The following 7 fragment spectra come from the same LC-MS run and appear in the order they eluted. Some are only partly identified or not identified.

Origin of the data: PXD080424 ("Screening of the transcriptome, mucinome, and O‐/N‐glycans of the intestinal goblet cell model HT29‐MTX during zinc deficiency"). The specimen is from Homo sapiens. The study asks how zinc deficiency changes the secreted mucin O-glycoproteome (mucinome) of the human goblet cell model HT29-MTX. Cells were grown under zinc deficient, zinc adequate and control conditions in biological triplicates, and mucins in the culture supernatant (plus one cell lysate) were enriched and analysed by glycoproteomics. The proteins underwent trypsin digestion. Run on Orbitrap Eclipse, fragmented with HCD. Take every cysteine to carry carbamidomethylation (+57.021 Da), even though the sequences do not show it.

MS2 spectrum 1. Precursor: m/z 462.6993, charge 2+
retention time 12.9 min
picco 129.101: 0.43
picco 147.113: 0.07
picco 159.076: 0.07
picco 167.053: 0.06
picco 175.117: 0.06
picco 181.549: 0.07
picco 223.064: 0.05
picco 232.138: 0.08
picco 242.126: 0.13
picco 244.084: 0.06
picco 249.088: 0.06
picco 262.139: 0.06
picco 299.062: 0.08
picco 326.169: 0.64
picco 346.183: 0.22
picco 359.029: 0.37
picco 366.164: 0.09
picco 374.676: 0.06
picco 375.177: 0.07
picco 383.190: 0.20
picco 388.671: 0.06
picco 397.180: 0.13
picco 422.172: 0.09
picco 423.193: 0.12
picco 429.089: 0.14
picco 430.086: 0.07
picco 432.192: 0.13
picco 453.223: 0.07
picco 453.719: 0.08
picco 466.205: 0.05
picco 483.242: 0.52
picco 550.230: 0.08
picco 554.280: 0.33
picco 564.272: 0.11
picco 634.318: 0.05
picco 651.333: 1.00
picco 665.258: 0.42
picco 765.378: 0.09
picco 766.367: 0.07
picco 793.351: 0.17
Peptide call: MKDQCDK [secure]
Modified residues: only the fixed ones | Theoretical neutral mass: 923.3841 Da | Precursor error: -0.0 ppm
Annotation: y1-H2O at 129.101 | y5 at 665.258 | y6 at 793.351 | y6++ at 397.180 | y3 at 422.172 | y4 at 550.230 | y1 at 147.113 | y6-NH3++ at 388.671 | y2 at 262.139
Probable second peptide in the scan: ASNPAHNGR, 2+, precursor 462.23. Ions: b2 at 159.076 | y3 at 346.183 | y4 at 483.242 | y5 at 554.280 | y6 at 651.333 | y7 at 765.378

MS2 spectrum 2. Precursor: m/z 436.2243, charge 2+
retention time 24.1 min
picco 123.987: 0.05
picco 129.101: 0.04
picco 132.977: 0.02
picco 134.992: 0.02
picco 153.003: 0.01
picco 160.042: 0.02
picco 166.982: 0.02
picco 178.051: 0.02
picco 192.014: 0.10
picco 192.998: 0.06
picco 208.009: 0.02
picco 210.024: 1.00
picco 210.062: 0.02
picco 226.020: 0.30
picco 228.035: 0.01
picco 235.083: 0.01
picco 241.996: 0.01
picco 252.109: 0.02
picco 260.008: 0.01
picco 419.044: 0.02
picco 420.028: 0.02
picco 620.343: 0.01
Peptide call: NHAAPFSK [uncertain]
Annotation: y1-H2O at 129.101 | b2 at 252.109 | b2-NH3 at 235.083 | y6 at 620.343

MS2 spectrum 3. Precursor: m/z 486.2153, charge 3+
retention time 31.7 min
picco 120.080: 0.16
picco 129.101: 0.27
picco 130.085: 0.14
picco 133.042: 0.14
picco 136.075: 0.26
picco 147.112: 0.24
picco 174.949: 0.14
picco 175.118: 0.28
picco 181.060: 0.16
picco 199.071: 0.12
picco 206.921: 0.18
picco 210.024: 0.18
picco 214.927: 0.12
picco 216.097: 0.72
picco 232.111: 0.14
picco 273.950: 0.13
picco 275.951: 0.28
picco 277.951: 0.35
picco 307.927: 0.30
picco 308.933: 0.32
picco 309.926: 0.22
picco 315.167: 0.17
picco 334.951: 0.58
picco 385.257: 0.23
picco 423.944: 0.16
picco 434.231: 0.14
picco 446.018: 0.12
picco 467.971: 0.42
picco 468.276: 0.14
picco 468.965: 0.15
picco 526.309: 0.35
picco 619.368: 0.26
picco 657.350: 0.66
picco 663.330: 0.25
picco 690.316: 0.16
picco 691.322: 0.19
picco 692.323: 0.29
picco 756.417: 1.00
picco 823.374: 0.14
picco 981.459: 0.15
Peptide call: TDCVDSCPHPIR [probable]
Modified residues: only the fixed ones | Theoretical neutral mass: 1455.6235 Da | Precursor error: +0.4 ppm
Annotation: y1 at 175.118 | y5 at 619.368 | y3 at 385.257 | y8 at 981.459 | imm C(cam) at 133.042 | b2-H2O at 199.071
Probable second peptide in the scan: SQVMTHLR, 2+, precursor 486.26. Ions: b2 at 216.097 | b3 at 315.167 | y4 at 526.309 | y5 at 657.350 | y6 at 756.417

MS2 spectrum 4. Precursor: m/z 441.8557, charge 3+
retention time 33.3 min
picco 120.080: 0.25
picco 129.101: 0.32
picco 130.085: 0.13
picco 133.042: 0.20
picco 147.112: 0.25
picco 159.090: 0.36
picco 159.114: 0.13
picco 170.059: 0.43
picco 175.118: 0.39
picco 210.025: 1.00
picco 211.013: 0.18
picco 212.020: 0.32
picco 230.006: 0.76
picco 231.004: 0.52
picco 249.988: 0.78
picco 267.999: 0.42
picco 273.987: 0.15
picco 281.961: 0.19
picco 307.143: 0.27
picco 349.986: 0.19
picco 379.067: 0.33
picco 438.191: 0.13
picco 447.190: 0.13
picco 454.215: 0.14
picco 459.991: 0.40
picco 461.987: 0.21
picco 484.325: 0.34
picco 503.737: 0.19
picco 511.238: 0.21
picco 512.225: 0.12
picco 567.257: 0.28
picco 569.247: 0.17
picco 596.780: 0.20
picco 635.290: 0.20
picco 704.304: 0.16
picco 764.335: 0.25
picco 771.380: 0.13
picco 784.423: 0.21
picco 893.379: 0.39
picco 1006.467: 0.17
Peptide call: WCATTHNYDR [probable]
Modified residues: only the fixed ones | Theoretical neutral mass: 1322.5462 Da | Precursor error: -0.7 ppm
Annotation: y1 at 175.118 | imm W at 159.090 | y4 at 567.257 | imm C(cam) at 133.042 | y9++ at 569.247 | y5 at 704.304

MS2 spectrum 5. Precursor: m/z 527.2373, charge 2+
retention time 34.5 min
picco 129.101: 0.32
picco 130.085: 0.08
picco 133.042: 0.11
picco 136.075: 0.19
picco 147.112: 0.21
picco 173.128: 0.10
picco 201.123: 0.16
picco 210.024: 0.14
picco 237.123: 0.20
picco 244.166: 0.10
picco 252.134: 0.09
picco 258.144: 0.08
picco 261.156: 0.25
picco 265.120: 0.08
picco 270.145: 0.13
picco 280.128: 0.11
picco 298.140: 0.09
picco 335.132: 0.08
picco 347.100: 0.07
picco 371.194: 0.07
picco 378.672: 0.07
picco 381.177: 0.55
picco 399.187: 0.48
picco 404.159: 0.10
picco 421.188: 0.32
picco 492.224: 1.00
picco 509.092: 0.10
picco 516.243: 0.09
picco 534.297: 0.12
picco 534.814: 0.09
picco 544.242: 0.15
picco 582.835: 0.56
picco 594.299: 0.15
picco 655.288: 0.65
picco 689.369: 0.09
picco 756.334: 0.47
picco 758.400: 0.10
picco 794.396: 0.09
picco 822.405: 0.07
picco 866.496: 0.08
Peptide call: [Gln->pyro-Glu]-QSVTYACNK [secure]
Modified residues: cyclisation to pyroglutamate on the N-terminus | Theoretical neutral mass: 1052.4597 Da | Precursor error: +0.3 ppm
Annotation: y4 at 492.224 | y5 at 655.288 | b4-H2O at 381.177 | b4 at 399.187 | y6 at 756.334 | y3 at 421.188 | y1-H2O at 129.101 | y2 at 261.156 | y1 at 147.112 | internal TY-CO at 237.123 | imm Y at 136.075 | internal VT at 201.123 | b5-H2O at 544.242 | a3 at 270.145 | imm C(cam) at 133.042 | b3-H2O at 280.128 | internal VT-CO at 173.128 | y3-NH3 at 404.159 | b3 at 298.140 | internal TY at 265.120 | y1-NH3 at 130.085 | y6++ at 378.672 | a4 at 371.194

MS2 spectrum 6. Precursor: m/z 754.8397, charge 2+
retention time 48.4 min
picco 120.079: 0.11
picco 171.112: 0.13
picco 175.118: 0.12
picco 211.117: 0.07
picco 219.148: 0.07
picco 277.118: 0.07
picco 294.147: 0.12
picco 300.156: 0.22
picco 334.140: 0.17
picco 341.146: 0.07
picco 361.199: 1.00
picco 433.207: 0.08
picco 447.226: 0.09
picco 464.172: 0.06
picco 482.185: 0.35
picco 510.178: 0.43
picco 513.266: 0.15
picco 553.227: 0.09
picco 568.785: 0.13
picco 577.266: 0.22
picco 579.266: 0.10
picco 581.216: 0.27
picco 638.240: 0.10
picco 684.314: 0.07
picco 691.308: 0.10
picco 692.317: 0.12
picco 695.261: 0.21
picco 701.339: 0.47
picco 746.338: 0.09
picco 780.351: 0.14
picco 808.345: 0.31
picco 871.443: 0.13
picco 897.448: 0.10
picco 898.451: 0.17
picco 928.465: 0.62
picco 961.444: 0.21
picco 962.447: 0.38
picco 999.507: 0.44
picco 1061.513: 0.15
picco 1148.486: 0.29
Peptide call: [Gln->pyro-Glu]-QCTHAGGLPQDWR [secure]
Modified residues: cyclisation to pyroglutamate on the N-terminus | Theoretical neutral mass: 1507.6626 Da | Precursor error: +1.5 ppm
Annotation: y2 at 361.199 | y8 at 928.465 | y5 at 701.339 | y9 at 999.507 | b4 at 510.178 | a4 at 482.185 | b8 at 808.345 | b11 at 1148.486 | b5 at 581.216 | b7 at 695.261 | a8 at 780.351 | internal GL at 171.112 | y10++ at 568.785 | y7 at 871.443 | y1 at 175.118 | b6 at 638.240 | prec-NH3++ at 746.338 | internal PQD at 341.146 | y5-NH3 at 684.314

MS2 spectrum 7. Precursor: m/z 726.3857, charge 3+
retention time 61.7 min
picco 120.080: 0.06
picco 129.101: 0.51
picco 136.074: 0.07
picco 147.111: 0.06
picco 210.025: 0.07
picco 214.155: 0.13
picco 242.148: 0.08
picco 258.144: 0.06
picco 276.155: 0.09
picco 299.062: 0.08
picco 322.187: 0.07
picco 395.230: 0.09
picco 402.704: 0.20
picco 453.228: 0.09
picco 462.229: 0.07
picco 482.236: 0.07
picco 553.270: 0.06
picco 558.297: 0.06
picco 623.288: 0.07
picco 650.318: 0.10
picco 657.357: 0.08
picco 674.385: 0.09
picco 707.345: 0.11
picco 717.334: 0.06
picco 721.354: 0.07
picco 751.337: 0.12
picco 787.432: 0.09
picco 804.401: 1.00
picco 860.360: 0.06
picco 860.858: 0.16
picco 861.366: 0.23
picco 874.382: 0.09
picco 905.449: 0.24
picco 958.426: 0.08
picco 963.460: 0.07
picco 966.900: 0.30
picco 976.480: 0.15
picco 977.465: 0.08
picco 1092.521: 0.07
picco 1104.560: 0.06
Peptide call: QIIGYVIGTQQATPGPAYSGR [secure]
Modified residues: none | Theoretical neutral mass: 2176.1277 Da | Precursor error: +3.5 ppm
Annotation: y8 at 804.401 | y9 at 905.449 | y8++ at 402.704 | y10 at 976.480 | a2 at 214.155 | y7 at 707.345 | y6 at 650.318 | b4-NH3 at 395.230 | b6 at 674.385 | y9++ at 453.228 | b2 at 242.148 | b6-NH3 at 657.357 | imm Y at 136.074 | y4 at 482.236 | y5 at 553.270 | b5-NH3 at 558.297 | y11 at 1104.560